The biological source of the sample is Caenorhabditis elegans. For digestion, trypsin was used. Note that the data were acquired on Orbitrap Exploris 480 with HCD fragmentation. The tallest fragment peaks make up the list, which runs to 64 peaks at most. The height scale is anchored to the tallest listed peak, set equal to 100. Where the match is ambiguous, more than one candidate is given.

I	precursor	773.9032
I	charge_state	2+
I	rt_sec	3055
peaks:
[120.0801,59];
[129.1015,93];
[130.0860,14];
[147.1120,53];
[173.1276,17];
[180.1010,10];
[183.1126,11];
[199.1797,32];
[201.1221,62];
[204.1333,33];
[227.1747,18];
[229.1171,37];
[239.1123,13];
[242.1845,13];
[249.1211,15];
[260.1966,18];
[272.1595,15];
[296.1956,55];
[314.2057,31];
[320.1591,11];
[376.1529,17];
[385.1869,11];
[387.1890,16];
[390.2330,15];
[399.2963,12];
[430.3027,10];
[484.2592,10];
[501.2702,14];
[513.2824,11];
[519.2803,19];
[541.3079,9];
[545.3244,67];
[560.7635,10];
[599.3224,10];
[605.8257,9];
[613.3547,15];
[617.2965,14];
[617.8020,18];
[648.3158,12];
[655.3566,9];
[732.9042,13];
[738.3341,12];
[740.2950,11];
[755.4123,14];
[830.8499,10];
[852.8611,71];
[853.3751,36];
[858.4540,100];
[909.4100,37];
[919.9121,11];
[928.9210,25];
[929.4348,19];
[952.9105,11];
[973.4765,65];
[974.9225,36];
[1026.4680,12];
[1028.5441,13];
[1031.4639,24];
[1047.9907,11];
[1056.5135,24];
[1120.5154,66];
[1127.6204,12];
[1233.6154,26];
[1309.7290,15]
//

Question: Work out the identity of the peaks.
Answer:
| m/z | ion |
|---|---|
| 147.1120 | y1 |
| 204.1333 | y2 |
| 390.2330 | y4 |
| 519.2803 | y5 |
| 648.3158 | y6 |
| 858.4540 | y8 |
| 973.4765 | y9 |
| 1120.5154 | y10 |
| 560.7635 | y10++ |
| 617.2965 | y11++ |
| 201.1221 | b2 |
| 314.2057 | b3 |
| 129.1015 | y1-H2O |
| 130.0860 | y1-NH3 |
| 501.2702 | y5-H2O |
| 1056.5135 | y10-CH4SO |
| 183.1126 | b2-H2O |
| 296.1956 | b3-H2O |
| 173.1276 | a2 |
| 376.1529 | int LM(+15.99)D |
| 617.8020 | y11++ iso1 |

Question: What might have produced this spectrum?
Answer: ISLLM(+15.99)DPLEESVGK
Chance of being right: 99%

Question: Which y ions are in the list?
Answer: y1, y2, y4, y5, y6, y8, y9, y10 and y11.

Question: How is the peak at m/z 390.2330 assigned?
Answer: The ion at m/z 390.2330 is y4, corresponding to the last 4 residues (SVGK), charge 1+.

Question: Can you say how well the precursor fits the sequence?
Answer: That is an error of -2.7 ppm, since the calculated m/z is 773.9053.

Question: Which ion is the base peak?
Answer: The peak at m/z 858.4540 belongs to y8, i.e. the last 8 residues (PLEESVGK), charge 1+.